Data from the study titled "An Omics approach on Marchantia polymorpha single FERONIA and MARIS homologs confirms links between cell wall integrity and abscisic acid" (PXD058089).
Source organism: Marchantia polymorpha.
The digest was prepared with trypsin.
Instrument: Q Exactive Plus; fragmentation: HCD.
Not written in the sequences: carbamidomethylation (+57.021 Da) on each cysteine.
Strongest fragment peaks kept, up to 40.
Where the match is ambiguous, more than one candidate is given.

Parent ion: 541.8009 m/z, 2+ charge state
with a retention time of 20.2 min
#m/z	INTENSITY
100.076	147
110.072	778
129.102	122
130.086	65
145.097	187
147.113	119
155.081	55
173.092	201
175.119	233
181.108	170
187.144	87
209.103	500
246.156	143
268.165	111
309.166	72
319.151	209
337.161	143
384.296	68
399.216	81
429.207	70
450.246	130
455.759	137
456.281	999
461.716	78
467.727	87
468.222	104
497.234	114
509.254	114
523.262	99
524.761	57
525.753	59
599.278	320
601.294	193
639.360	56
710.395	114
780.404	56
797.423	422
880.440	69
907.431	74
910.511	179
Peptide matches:
  ATLSANHLQK 99%
Precursor mass error: -0.7 ppm; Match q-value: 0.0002; Source protein: Dolichyl-diphosphooligosaccharide--protein glycosyltransferase subunit 2 (AXG93_3105s1190, A0A176WLM7); Taxon: Marchantia polymorpha; Residues the ladder does not order: A1-T2, N6-Q9
Peak annotations: 147.113 y1; 639.360 y5; 710.395 y6; 797.423 y7; 399.216 y7(2+); 910.511 y8; 455.759 y8(2+); 173.092 b2; 129.102 y1-H2O; 130.086 y1-NH3; 780.404 y7-NH3; 155.081 b2-H2O; 268.165 b3-H2O; 145.097 a2; 110.072 Imm-H